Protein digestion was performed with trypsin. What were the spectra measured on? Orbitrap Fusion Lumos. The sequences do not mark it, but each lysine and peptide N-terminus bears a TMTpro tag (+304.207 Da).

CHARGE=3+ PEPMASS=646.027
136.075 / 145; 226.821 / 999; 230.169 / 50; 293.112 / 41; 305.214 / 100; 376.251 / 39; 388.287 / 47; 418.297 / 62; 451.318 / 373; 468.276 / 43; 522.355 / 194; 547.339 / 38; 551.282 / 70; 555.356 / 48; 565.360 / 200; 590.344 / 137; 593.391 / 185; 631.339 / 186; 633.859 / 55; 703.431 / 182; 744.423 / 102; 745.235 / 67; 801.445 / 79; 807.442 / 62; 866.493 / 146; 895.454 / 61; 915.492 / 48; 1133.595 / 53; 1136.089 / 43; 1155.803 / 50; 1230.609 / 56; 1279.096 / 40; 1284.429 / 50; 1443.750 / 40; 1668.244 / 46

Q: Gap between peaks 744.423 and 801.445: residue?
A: They sit 57.022 apart, and that matches glycine (G) (residue mass 57.021).

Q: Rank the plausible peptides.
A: YYLGNADEIAAK (high, 99%)

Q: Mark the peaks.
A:
- 451.318: y1
- 522.355: y2
- 631.339: b2
- 593.391: y3
- 136.075: Imm-Y
- 744.423: b3
- 305.214: whole tag
- 801.445: b4
- 915.492: b5
- 468.276: b1
Probably mixed in: GIDIYYENVGGK/3 at m/z 646.03, with y3 565.360, b3 590.344, b4 703.431, b5 866.493